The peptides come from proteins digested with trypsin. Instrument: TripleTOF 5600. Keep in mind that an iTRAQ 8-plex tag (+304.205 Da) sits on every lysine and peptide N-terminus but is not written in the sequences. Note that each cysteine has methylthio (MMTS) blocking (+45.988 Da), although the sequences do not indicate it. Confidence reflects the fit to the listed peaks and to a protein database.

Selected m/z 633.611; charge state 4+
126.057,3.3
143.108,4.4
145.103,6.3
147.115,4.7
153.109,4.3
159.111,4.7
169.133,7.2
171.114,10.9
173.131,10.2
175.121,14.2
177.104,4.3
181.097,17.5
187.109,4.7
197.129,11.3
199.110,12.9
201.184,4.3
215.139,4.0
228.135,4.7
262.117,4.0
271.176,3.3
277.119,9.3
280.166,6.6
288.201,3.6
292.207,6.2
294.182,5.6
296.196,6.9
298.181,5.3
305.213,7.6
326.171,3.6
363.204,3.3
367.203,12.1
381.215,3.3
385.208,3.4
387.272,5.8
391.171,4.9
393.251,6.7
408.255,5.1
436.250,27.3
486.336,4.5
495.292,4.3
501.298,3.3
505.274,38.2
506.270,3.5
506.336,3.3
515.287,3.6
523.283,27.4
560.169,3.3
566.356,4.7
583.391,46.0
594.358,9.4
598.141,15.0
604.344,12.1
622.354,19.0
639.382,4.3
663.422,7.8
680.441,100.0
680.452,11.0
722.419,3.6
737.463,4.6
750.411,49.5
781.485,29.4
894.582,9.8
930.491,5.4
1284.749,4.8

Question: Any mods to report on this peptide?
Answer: No modification to report.

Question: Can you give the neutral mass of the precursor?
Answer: 2530.415 Da, found by subtracting 1.00728 from the m/z and multiplying the difference by 4.

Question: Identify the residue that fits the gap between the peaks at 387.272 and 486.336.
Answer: Taking the difference yields 99.064, in agreement with valine (V), residue mass 99.068.

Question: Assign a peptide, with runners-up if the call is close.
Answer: MSVQPTVSLGGFEITPPVVLR - almost certain, 99%

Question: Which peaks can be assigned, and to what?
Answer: y6 = 680.441, b4 = 750.411, y5 = 583.391, b2-H2O = 505.274, y7 = 781.485, b2 = 523.283, b1 = 436.250, b3 = 622.354, y1 = 175.121, b3-H2O = 604.344, internal PV = 197.129, y8 = 894.582, a3 = 594.358, internal FE = 277.119, y6-NH3 = 663.422, cleaved tag = 305.213, internal PV-CO = 169.133, internal PVV = 296.196, internal PPVV = 393.251, y3 = 387.272, internal PPV = 294.182, b6-H2O = 930.491, a1 = 408.255, y12 = 1284.749, internal VQ = 228.135, y5-NH3 = 566.356, y4 = 486.336, a2 = 495.292, internal IT = 215.139, internal GGF = 262.117, y2 = 288.201, a4 = 722.419, internal PTVS = 385.208, y2-NH3 = 271.176

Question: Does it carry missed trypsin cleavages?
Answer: No missed cleavages.